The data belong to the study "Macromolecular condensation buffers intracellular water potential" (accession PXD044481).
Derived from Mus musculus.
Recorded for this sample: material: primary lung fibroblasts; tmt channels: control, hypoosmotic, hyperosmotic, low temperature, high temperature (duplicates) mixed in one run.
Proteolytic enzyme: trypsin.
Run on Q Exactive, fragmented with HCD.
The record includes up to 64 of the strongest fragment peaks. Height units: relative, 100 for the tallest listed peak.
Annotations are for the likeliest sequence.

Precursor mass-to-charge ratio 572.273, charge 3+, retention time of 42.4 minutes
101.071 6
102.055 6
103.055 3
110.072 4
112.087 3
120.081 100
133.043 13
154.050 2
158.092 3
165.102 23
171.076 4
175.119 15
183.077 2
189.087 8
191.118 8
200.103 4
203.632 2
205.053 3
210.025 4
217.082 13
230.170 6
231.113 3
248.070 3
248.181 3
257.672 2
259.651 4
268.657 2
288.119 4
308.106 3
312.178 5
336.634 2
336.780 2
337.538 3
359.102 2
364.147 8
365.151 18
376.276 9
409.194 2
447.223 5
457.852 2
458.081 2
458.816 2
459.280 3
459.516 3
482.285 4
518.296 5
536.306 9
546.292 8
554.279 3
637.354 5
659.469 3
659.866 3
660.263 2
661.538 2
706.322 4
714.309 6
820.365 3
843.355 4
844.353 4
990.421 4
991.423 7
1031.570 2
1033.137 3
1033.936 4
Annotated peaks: y1 +K(tmt) (376.276), y2 +C(cam) (536.306), y2++ (268.657), y3 +T (637.354), b2 +(tmt)-C(cam)G (447.223), b3 +V (546.292), b4 +C(cam) (706.322), b6 +GG (820.365), b8 +NG (991.423), a3 (518.296), immonium C(cam) (133.043), whole tag (230.170)
Best candidate: (tmt)-C(cam)GVC(cam)GGNGSTC(cam)K(tmt) (0.90)
Mods: a TMT 6/10/11-plex tag on the N-terminus, carbamidomethylation on C1, carbamidomethylation on C4, carbamidomethylation on C11 and a TMT 6/10/11-plex tag on K12; Calculated mass: 1713.8002 Da; From protein: A disintegrin and metalloproteinase with thrombospondin motifs 1 (Adamts1, P97857); Protein's organism: Mus musculus; Observed mass: 1713.797 Da